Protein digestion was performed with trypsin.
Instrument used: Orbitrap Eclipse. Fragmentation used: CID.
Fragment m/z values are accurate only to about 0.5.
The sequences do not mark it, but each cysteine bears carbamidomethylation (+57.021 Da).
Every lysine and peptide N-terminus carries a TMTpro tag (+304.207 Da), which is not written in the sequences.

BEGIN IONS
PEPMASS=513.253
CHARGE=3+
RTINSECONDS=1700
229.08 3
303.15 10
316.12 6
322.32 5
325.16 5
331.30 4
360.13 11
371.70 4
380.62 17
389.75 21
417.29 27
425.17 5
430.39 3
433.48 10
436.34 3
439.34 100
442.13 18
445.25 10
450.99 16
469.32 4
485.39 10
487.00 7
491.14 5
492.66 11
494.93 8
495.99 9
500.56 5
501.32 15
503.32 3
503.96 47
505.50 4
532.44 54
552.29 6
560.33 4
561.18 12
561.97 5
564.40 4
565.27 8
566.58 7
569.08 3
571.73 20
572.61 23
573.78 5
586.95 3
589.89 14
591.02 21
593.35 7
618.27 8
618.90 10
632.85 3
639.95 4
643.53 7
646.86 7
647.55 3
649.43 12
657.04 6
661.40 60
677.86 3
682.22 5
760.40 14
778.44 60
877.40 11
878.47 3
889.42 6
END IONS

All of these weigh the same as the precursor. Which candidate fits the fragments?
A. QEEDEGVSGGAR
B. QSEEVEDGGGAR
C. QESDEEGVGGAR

B, peptide QSEEVEDGGGAR.

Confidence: 99%
Fragment ions: b5^2 (439.34) | b4 (778.44) | y7 (661.40) | y6 (532.44) | b6^2 (503.96) | y5 (417.29) | y8^2 (380.62) | b8^2 (589.89) | y8 or b4-H2O (760.40) | b7^2 (561.18) | b3 (649.43) | y4 (360.13) | b5 (877.40) | b1 (433.48) | y9^2 (445.25) | y3 (303.15) | b9^2 (618.27) | b6-H2O^2 (494.93) | b10^2 (646.86) | y9 (889.42) | y7^2 (331.30) | b5+i (878.47) | b2-NH3 (503.32)